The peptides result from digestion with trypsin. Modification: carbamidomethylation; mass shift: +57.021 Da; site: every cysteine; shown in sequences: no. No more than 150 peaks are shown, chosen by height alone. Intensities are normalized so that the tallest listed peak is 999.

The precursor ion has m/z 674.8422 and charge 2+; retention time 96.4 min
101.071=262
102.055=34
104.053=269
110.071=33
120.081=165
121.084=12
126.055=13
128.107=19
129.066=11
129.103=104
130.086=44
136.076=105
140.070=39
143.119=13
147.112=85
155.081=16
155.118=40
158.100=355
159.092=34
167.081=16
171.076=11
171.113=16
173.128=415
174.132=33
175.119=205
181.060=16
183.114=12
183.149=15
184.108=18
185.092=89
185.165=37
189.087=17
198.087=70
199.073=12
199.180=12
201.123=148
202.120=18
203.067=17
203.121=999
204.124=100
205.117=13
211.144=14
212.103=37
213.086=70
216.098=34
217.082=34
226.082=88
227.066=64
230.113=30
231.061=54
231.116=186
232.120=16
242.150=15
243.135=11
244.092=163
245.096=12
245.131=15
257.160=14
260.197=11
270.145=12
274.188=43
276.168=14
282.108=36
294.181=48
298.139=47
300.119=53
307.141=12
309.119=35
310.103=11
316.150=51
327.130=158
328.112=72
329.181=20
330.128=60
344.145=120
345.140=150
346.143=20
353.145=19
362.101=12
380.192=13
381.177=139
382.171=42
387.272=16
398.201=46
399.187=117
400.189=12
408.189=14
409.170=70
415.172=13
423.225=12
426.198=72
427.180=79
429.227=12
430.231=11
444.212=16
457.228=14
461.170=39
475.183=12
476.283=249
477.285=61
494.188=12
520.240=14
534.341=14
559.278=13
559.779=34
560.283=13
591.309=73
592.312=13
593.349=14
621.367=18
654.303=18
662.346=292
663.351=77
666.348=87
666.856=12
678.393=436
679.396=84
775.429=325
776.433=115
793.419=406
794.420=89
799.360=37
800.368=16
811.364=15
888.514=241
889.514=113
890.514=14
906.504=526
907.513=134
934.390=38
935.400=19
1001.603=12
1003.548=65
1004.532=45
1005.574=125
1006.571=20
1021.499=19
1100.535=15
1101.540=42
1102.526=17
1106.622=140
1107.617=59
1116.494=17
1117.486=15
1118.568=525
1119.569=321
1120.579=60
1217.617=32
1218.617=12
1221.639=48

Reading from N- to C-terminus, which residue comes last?
Arginine (R)

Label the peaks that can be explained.
175.119 → y_1
276.168 → y_2
476.283 → y_4
591.309 → y_5
662.346 → y_6
775.429 → y_7
888.514 → y_8
1003.548 → y_9
1118.568 → y_10
231.116 → b_2
461.170 → b_4
1101.540 → y_10-NH3
203.121 → a_2
298.139 → DSL-H2O internal
316.150 → DSL internal
330.128 → VN[Deamidated]D internal
344.145 → N[Deamidated]DI internal
457.228 → N[Deamidated]DII internal
104.053 → immonium M
204.124 → a_2 isotope
232.120 → b_2 isotope
477.285 → y_4 isotope
592.312 → y_5 isotope
663.351 → y_6 isotope
776.433 → y_7 isotope
889.514 → y_8 isotope
890.514 → y_8 2nd isotope
1119.569 → y_10 isotope
1120.579 → y_10 2nd isotope

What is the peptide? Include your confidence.
MVN[Deamidated]DIIADSLTR
Match probability: 98%